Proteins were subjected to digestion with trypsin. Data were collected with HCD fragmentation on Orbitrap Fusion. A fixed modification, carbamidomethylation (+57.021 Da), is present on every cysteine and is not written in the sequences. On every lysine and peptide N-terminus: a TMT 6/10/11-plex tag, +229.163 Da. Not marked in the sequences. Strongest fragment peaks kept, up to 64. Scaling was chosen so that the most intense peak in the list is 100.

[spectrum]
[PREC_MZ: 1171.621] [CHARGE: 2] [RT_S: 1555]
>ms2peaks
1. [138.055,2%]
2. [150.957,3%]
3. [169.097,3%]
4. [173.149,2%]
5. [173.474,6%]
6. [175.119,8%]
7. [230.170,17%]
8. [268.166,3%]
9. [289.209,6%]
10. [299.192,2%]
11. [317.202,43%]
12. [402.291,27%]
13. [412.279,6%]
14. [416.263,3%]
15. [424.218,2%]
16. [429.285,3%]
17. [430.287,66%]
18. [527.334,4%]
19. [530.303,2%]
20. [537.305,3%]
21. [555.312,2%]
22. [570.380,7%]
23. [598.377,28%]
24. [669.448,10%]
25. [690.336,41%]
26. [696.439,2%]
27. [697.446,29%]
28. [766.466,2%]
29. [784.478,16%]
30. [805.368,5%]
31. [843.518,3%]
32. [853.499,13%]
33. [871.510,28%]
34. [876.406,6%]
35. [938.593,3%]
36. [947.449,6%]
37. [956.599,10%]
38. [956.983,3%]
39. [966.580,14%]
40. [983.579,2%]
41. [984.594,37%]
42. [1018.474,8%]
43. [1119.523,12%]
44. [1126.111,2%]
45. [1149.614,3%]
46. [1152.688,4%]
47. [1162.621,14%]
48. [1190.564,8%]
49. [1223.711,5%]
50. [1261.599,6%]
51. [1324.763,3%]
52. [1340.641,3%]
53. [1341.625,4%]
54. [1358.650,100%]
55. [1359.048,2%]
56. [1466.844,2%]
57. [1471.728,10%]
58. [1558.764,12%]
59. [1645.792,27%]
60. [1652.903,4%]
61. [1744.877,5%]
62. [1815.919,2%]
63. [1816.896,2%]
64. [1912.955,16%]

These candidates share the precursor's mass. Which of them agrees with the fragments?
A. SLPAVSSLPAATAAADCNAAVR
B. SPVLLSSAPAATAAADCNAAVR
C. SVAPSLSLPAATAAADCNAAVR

Answer: A (SLPAVSSLPAATAAADCNAAVR). Looking at matched b and y ions, we get 31 for A, 19 for B and 23 for C.

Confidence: secure
Fragment assignments:
- 169.097: int PA
- 175.119: y1
- 230.170: intact tag
- 268.166: int PAV
- 289.209: a1
- 317.202: b1
- 402.291: a2
- 412.279: b2-H2O
- 416.263: y4
- 430.287: b2
- 527.334: b3
- 530.303: y5
- 555.312: int PAVSSL
- 570.380: a4
- 598.377: b4
- 669.448: a5
- 690.336: y6
- 697.446: b5
- 766.466: b6-H2O
- 784.478: b6
- 805.368: y7
- 843.518: a7
- 853.499: b7-H2O
- 871.510: b7
- 876.406: y8
- 956.599: a8
- 956.983: y20++
- 966.580: b8-H2O
- 984.594: b8
- 1018.474: y10
- 1119.523: y11
- 1152.688: b10
- 1162.621: precursor-H2O++
- 1190.564: y12
- 1223.711: b11
- 1261.599: y13
- 1324.763: b12
- 1340.641: y14-H2O
- 1341.625: y14-NH3
- 1358.650: y14
- 1466.844: b14
- 1471.728: y15
- 1558.764: y16
- 1645.792: y17
- 1652.903: b16
- 1744.877: y18
- 1815.919: y19
- 1912.955: y20